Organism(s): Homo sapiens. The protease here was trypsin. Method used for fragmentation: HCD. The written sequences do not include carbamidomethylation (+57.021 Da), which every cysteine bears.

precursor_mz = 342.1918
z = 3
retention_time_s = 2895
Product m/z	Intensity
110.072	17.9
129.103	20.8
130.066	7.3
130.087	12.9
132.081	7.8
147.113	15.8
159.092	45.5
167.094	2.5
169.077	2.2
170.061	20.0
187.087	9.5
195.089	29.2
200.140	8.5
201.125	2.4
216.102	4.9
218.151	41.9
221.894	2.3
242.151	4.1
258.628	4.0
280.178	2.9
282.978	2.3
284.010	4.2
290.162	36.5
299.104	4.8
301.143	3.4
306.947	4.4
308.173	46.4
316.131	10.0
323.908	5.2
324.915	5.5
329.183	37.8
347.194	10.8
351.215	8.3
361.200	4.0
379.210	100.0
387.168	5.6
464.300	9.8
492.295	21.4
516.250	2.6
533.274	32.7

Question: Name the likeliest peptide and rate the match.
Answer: HGLALWEAK (99%)

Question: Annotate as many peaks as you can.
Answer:
110.07 → imm H
129.10 → y1-H2O
130.09 → y1-NH3
147.11 → y1
159.09 → imm W
167.09 → a2
195.09 → b2
200.14 → y2-H2O
201.13 → y2-NH3
218.15 → y2
242.15 → int(GLA)
258.63 → y4-NH3^2
280.18 → a3
290.16 → b3-H2O
308.17 → b3
316.13 → int(WE)
329.18 → y3-H2O
347.19 → y3
351.22 → a4
361.20 → b4-H2O
379.21 → b4
387.17 → int(WEA)
464.30 → a5
492.30 → b5
516.25 → y4-NH3
533.27 → y4

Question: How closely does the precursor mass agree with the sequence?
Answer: By calculation the m/z is 342.1907, which means an error of +3.3 ppm.

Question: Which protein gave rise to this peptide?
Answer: Methylcytosine dioxygenase TET2 (TET2, Q6N021), residues 1912 to 1920; number of other genes with the same peptide: 1.

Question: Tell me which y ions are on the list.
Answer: y1, y2, y3 and y4.

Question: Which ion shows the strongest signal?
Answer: Ion: b4. m/z: 379.210. Corresponds to the first 4 residues (HGLA), charge 1+.